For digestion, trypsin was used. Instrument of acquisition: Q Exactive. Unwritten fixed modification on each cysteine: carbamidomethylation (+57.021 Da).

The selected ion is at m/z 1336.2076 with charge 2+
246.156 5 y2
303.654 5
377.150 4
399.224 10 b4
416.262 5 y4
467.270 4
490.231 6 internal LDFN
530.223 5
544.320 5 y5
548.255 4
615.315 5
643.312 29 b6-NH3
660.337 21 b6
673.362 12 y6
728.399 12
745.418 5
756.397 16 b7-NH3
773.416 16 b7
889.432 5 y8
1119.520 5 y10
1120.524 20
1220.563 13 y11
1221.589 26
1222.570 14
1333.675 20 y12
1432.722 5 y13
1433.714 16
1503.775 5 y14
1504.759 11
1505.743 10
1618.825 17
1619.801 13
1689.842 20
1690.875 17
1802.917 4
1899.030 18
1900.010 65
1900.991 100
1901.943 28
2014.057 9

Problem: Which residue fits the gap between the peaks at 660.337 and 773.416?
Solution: The observed gap, 113.079, agrees with the residue mass of leucine or isoleucine (L/I), 113.084.

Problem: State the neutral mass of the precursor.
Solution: Mass (neutral) 2670.401 Da, computed as (m/z − 1.00728) × 2.

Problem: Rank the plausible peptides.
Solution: IGLDFNLPIANAVLTTETDEQAVAR
Confidence in the match: very high

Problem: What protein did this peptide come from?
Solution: 6,7-dimethyl-8-ribityllumazine synthase (ribH, A0AA88Z4E5, Burkholderia cepacia), residues 105 to 129.

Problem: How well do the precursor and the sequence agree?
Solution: Computed m/z 1336.2005, giving +5.3 ppm error.

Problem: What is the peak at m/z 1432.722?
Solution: m/z 1432.722 is identified as y13, representing the last 13 residues (VLTTETDEQAVAR), charge 1+.